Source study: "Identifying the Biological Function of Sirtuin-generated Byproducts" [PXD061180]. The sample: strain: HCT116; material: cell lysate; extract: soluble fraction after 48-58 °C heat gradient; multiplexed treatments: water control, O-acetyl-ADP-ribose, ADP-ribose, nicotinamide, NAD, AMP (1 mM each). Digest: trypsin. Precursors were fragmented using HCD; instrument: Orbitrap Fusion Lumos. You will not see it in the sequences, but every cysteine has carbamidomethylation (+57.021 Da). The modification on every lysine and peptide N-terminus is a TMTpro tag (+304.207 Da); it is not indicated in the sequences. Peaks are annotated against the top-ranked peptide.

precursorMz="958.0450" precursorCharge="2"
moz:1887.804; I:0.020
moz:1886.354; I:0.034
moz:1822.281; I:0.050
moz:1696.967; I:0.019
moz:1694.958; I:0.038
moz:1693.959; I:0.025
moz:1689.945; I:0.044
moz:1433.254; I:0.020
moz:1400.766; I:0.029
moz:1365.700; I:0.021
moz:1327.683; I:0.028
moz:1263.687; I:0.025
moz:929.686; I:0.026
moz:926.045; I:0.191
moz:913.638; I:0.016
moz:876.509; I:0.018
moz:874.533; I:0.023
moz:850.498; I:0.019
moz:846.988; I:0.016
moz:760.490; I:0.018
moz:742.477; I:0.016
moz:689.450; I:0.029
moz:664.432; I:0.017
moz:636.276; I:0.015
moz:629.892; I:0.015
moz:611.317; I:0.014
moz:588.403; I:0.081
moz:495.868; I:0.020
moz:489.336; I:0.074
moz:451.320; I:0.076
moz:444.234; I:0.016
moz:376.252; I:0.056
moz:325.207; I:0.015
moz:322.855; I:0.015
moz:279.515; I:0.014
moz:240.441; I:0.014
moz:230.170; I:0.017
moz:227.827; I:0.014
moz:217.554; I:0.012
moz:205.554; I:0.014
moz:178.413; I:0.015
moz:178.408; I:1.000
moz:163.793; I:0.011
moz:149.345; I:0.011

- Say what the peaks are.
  {"y1": 451.320, "y3": 664.432, "y9": 1327.683, "b1": 376.252, "b2": 489.336, "b3": 588.403, "b4": 689.450, "b5": 760.490, "b6": 874.533, "b10": 1365.700, "y5-CH4SO": 876.509, "y9-CH4SO": 1263.687, "b5-H2O": 742.477, "b11-CH4SO": 1400.766, "parent-CH4SO++": 926.045}

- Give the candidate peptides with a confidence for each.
  - ALVTANTM[+15.9949]ENVK, 0.99

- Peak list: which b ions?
  b1, b2, b3, b4, b5, b6 and b10.

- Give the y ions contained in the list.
  y1, y3 and y9.